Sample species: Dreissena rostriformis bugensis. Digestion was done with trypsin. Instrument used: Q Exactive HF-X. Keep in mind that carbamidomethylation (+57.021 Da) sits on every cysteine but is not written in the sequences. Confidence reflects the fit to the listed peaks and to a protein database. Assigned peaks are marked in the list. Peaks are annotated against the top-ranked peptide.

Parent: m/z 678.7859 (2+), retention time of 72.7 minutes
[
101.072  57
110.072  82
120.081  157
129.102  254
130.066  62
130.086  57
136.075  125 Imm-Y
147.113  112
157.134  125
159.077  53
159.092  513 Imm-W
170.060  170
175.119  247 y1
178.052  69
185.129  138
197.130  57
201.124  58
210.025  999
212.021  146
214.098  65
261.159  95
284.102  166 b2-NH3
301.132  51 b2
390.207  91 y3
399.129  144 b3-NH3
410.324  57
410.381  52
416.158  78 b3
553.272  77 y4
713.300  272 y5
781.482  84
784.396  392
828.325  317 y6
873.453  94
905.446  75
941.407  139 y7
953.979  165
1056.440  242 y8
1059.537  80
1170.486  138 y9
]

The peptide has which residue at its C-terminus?
Arginine (R)

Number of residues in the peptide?
10 residues in total.

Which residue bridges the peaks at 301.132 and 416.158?
The observed gap, 115.026, agrees with the residue mass of aspartate (D), 115.027.

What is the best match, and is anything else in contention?
1) WNDIDCYTNR - firm

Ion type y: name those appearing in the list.
y1, y3, y4, y5, y6, y7, y8 and y9.

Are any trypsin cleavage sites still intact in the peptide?
No missed sites.

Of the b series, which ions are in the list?
b2 and b3.